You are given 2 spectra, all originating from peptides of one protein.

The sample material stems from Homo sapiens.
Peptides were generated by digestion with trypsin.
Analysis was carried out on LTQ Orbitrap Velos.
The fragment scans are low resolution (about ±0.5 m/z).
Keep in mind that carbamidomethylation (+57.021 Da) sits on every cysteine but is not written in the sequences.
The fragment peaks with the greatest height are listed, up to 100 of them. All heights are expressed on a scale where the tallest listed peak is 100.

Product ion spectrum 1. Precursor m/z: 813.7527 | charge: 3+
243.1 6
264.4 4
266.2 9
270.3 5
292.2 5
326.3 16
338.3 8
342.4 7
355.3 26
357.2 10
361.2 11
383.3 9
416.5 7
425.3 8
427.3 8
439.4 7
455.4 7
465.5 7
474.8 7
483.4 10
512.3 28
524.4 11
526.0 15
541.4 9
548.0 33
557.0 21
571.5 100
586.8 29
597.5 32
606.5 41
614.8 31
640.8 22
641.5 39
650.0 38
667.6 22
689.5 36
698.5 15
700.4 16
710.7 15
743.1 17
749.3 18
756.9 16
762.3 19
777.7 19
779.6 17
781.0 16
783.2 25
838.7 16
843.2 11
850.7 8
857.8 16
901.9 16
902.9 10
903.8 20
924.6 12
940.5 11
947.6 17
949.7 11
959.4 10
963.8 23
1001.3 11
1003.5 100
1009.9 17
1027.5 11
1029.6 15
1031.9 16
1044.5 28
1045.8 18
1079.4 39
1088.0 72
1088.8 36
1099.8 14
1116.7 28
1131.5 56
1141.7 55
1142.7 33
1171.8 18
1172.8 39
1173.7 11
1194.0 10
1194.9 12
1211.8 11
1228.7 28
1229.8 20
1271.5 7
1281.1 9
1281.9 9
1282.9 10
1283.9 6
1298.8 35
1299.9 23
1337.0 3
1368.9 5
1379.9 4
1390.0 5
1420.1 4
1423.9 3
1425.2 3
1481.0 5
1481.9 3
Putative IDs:
1) QVAVRPQSVFVSPPPKDNNLSC [0.99]
Annotated peaks: 266.2 (y2), 326.3 (b6(2+)), 361.2 (y3-H2O), 483.4 (b9(2+)), 557.0 (b10(2+)), 571.5 (y10(2+)), 597.5 (b11-H2O(2+)), 606.5 (b11(2+)), 614.8 (y11(2+)), 650.0 (b12(2+) or b18(3+)), 689.5 (b13-H2O(2+)), 698.5 (b13(2+)), 779.6 (b7), 947.6 (y8), 1027.5 (y9-NH3), 1044.5 (y9), 1088.0 (b20(2+)), 1131.5 (b21(2+)), 1141.7 (y10), 1142.7 (y10+i), 1211.8 (b11), 1228.7 (y11), 1229.8 (y11+i), 1298.8 (b12), 1299.9 (b12+i)

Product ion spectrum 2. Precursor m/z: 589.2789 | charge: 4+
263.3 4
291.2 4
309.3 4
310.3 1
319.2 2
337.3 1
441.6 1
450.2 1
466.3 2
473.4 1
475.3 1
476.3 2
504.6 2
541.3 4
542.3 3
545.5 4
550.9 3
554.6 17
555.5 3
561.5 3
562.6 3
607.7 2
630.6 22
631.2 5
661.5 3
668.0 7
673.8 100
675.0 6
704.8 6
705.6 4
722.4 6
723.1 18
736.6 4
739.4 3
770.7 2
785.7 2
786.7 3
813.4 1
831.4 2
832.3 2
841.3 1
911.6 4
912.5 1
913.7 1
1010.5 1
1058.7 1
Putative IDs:
1) (+42.01)-FFEARPEDVNPPKEDYGSSK [0.85]
Annotated peaks: 319.2 (b2-H2O), 541.3 (y5), 554.6 (y10(2+) or y15(3+)), 630.6 (y17(3+)), 673.8 (y18(3+))

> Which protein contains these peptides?
SH3 and PX domain-containing protein 2A (SH3PXD2A, Q5TCZ1).

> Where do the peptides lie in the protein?
FFEARPEDVNPPKEDYGSSK (120-139), QVAVRPQSVFVSPPPKDNNLSC (974-995).

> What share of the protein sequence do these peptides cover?
The coverage comes to 42 of 1133 residues, or 4%.